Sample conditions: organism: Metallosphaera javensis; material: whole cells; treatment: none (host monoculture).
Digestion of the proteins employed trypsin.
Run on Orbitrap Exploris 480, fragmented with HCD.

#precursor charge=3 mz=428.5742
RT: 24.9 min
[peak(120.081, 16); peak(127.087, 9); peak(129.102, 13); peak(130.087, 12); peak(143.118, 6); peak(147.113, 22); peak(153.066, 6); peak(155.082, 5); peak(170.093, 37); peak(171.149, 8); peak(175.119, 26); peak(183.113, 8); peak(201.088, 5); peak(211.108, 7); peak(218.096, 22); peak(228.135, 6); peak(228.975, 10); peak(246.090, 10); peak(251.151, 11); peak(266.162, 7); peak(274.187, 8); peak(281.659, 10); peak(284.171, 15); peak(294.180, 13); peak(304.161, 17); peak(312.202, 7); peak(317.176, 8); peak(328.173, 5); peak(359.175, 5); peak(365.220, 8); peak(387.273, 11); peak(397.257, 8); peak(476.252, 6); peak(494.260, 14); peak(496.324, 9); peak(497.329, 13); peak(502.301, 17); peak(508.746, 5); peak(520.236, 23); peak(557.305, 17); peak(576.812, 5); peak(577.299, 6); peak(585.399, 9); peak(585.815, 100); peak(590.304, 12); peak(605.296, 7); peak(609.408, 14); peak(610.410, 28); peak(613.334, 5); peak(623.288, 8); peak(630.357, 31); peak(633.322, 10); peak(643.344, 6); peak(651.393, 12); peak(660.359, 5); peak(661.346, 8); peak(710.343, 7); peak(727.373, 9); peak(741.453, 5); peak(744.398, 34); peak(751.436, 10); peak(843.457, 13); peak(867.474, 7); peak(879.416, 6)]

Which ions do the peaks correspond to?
{"175.12": "y(1)", "304.16": "y(2)", "520.24": "y(4)", "633.32": "y(5)", "843.46": "y(7)", "557.31": "y(9)²⁺", "585.82": "y(10)²⁺", "651.39": "b(6)", "576.81": "y(10)-H2O²⁺", "577.30": "y(10)-NH3²⁺", "143.12": "a(2)", "328.17": "int GNR"}

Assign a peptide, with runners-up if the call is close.
1. LGNRPLLSEER: 99%
Probably co-isolated: GPLHGGAAEEAFK (3+, m/z 428.55): y(1) 147.11, b(2) 155.08, y(2) 294.18, y(3) 365.22, y(4) 494.26, b(7) 590.30, y(9) 879.42